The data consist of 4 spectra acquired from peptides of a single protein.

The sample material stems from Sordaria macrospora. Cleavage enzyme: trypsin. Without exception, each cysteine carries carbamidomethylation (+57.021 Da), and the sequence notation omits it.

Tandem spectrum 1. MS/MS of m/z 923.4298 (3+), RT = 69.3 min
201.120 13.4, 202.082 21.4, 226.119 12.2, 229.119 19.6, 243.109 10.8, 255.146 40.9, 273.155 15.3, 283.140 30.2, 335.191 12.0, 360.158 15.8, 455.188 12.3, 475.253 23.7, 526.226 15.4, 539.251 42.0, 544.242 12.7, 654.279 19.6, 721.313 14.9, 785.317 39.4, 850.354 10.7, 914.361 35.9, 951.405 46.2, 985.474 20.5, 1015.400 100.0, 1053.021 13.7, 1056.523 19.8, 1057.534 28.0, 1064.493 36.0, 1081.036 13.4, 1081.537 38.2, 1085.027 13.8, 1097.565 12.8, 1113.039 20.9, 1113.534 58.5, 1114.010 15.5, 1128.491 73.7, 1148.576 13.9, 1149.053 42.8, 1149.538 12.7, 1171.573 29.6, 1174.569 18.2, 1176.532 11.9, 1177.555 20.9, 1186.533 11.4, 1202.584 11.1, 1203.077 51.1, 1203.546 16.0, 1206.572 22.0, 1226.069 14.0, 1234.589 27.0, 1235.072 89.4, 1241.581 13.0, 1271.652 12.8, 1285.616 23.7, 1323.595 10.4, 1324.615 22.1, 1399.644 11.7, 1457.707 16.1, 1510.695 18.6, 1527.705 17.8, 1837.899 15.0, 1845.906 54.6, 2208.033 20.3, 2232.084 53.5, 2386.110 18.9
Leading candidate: GGSVGDAGGASDRVVNQLLTEMDGM[+15.9949]TSK, secure
Peak assignments: 202.082: b3; 283.140: b4-H2O; 335.191: y3; 455.188: b6-H2O; 475.253: y5-CH4SO; 526.226: b7-H2O; 539.251: y5; 544.242: b7; 654.279: y6; 785.317: y7; 914.361: y8; 951.405: y9-CH4SO; 1015.400: y9; 1064.493: y10-CH4SO; 1081.036: y21-CH4SO^2; 1113.039: y21^2; 1128.491: y10; 1186.533: b14; 1226.069: y24-NH3^2; 1234.589: y24^2; 1241.581: y11; 1285.616: b15; 1399.644: b16; 1510.695: b17-NH3; 1527.705: b17; 1837.899: y16; 2208.033: y21-NH3; 2232.084: y22-CH4SO

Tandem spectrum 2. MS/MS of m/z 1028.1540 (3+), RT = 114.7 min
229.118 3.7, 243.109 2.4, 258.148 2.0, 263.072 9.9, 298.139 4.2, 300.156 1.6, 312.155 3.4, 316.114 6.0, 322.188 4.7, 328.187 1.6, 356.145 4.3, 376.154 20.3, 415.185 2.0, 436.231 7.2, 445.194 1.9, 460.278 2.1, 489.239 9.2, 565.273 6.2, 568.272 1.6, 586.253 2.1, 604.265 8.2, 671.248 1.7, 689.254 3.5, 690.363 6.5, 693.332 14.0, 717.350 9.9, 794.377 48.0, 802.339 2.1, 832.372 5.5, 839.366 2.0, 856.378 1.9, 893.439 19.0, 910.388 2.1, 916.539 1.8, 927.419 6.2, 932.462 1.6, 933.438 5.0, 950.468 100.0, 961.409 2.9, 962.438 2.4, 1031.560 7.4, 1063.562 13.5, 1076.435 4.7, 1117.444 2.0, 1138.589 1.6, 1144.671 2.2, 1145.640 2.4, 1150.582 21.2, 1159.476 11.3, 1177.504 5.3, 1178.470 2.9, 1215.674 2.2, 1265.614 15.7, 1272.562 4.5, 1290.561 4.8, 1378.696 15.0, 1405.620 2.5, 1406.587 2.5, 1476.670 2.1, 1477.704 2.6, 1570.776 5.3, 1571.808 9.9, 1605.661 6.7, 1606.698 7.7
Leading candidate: M[+15.9949]DLIDLDEDTIDAEVLDSLGVTQENFR, secure
Peak assignments: 229.118: DL internal; 263.072: b2; 300.156: IDA internal; 312.155: b3-CH4SO; 316.114: DAE internal; 322.188: y2; 328.187: VLD internal; 376.154: b3; 415.185: DAEV internal; 436.231: y3; 445.194: DTID internal; 489.239: b4; 565.273: y4; 586.253: b5-H2O; 604.265: b5; 693.332: y5; 717.350: b6; 794.377: y6; 832.372: b7; 893.439: y7; 932.462: y8-H2O; 933.438: y8-NH3; 950.468: y8; 961.409: b8; 1063.562: y9; 1076.435: b9; 1150.582: y10; 1159.476: b10-H2O; 1177.504: b10; 1265.614: y11; 1272.562: b11-H2O; 1290.561: b11; 1378.696: y12; 1405.620: b12; 1605.661: b14

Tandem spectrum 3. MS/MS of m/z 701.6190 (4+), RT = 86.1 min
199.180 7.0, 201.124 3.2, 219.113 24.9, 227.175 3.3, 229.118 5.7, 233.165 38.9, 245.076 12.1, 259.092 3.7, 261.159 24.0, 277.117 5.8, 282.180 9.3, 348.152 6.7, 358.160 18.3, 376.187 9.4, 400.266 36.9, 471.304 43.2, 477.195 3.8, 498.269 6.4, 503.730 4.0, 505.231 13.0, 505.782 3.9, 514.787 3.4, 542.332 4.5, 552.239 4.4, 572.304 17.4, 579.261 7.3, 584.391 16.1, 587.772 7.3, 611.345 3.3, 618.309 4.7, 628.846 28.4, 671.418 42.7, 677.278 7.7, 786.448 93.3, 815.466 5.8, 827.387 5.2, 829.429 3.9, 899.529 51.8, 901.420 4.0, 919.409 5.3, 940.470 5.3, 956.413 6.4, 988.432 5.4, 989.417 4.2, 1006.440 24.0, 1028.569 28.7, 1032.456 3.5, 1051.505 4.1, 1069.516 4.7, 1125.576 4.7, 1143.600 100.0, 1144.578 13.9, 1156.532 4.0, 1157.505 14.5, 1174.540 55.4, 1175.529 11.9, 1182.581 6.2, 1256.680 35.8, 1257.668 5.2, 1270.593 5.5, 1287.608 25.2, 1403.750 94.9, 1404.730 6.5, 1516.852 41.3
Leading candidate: AFEEAEKNSPAIIFIDEIDSIAPKR, secure
Peak assignments: 199.180: II-CO internal; 201.124: SI internal; 219.113: b2; 227.175: II internal; 229.118: ID internal; 233.165: IF-CO internal; 245.076: DE internal; 259.092: EE internal; 261.159: IF internal; 277.117: FE internal; 282.180: PAI internal; 348.152: b3; 358.160: IDE internal; 376.187: FID internal; 400.266: y3; 471.304: y4; 477.195: b4; 503.730: b9^2; 505.231: FIDE internal; 505.782: y9-H2O^2; 514.787: y9^2; 542.332: PAIIF internal; 572.304: y10^2; 579.261: b11-NH3^2; 584.391: y5; 587.772: b11^2; 628.846: y11^2; 671.418: y6; 677.278: b6; 786.448: y7; 815.466: y14^2; 899.529: y8; 901.420: b8-H2O; 919.409: b8; 988.432: b9-H2O; 989.417: b9-NH3; 1006.440: b9; 1028.569: y9; 1125.576: y10-H2O; 1143.600: y10; 1156.532: b11-H2O; 1157.505: b11-NH3; 1174.540: b11; 1256.680: y11; 1270.593: b12-NH3; 1287.608: b12; 1403.750: y12; 1516.852: y13

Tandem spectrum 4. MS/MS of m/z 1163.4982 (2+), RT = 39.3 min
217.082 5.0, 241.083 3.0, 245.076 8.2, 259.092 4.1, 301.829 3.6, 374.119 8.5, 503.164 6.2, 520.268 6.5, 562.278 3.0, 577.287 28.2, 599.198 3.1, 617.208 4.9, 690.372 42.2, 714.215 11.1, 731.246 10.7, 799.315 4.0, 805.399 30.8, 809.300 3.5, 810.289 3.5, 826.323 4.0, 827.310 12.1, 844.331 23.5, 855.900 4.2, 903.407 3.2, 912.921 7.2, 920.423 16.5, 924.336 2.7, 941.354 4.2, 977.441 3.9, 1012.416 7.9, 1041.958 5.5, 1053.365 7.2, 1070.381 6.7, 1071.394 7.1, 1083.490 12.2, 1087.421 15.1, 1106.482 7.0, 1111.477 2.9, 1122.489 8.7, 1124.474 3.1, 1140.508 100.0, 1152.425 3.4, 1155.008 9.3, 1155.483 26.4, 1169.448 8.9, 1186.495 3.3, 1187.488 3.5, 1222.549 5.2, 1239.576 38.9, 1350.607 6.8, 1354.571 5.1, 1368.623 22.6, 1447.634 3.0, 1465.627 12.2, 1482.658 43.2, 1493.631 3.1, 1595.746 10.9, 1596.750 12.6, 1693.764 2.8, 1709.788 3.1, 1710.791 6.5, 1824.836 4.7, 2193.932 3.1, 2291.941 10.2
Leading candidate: DEEENNLNEVGYDDIGGCRK, secure
Peak assignments: 217.082: a2; 241.083: EE-H2O internal; 245.076: b2; 259.092: EE internal; 374.119: b3; 503.164: b4; 520.268: y4; 577.287: y5; 599.198: b5-H2O; 617.208: b5; 690.372: y6; 714.215: b6-NH3; 731.246: b6; 805.399: y7; 826.323: b7-H2O; 827.310: b7-NH3; 844.331: b7; 903.407: y8-NH3; 920.423: y8; 941.354: b8-NH3; 1070.381: b9-NH3; 1083.490: y9; 1087.421: b9; 1122.489: y10-H2O; 1140.508: y10; 1169.448: b10-NH3; 1186.495: b10; 1187.488: b10+i; 1222.549: y11-NH3; 1239.576: y11; 1350.607: y12-H2O; 1368.623: y12; 1465.627: y13-NH3; 1482.658: y13; 1595.746: y14; 1596.750: y14+i; 1709.788: y15; 2193.932: y19-NH3

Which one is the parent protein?
CDC48 protein (SMACR_00109, A0A8S8ZNS3).

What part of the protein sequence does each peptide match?
DEEENNLNEVGYDDIGGCRK (212-231), AFEEAEKNSPAIIFIDEIDSIAPKR (309-333), MDLIDLDEDTIDAEVLDSLGVTQENFR (447-473), GGSVGDAGGASDRVVNQLLTEMDGMTSK (608-635).

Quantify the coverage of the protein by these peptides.
Out of 824 residues, 100; that is 12%.